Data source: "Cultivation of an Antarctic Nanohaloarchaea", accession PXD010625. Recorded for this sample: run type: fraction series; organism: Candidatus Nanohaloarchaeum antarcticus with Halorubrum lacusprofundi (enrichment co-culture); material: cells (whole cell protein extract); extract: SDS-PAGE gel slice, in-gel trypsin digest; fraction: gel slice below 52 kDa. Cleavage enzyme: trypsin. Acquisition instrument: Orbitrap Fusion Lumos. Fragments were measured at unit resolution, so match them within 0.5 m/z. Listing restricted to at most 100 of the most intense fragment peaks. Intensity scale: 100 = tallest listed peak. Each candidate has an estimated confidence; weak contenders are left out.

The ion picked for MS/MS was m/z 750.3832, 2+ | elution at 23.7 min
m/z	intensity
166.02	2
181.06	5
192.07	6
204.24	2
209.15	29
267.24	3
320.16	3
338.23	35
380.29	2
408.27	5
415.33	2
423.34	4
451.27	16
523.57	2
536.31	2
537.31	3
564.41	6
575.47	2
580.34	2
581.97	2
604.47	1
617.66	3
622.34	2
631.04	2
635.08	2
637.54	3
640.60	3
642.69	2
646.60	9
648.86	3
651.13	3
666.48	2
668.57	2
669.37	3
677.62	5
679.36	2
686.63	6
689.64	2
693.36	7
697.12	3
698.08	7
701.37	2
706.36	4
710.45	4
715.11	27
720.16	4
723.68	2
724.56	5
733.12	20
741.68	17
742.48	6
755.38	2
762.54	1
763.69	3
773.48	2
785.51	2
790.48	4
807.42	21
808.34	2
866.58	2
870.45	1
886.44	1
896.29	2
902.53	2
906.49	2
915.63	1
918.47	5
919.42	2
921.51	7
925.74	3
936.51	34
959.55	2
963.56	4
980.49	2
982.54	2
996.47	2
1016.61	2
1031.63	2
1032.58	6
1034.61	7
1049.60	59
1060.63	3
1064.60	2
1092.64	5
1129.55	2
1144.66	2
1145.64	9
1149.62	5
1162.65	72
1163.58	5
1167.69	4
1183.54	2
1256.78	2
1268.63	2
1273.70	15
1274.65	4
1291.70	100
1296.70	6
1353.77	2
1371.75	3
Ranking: {"AHEIIENREGFGK": "75%", "AHELLENREGFGK": "20%"}
Neutral mass: 1498.752 Da
Assigned peaks, taking the likeliest candidate: 181.06 a(2); 204.24 y(2); 209.15 b(2); 320.16 b(3)-18; 338.23 b(3); 408.27 y(4); 423.34 a(4); 451.27 b(4); 537.31 y(5); 564.41 b(5); 581.97 y(10)^2; 646.60 y(11)^2; 715.11 y(12)^2; 741.68 precursor-18^2; 807.42 y(7) or b(7); 918.47 y(8)-18; 936.51 y(8); 963.56 b(8); 1031.63 y(9)-18; 1032.58 y(9)-17; 1049.60 y(9); 1064.60 a(9); 1092.64 b(9); 1144.66 y(10)-18; 1145.64 y(10)-17; 1149.62 b(10); 1162.65 y(10); 1163.58 y(10)+i; 1268.63 a(11); 1273.70 y(11)-18; 1291.70 y(11); 1296.70 b(11); 1353.77 b(12)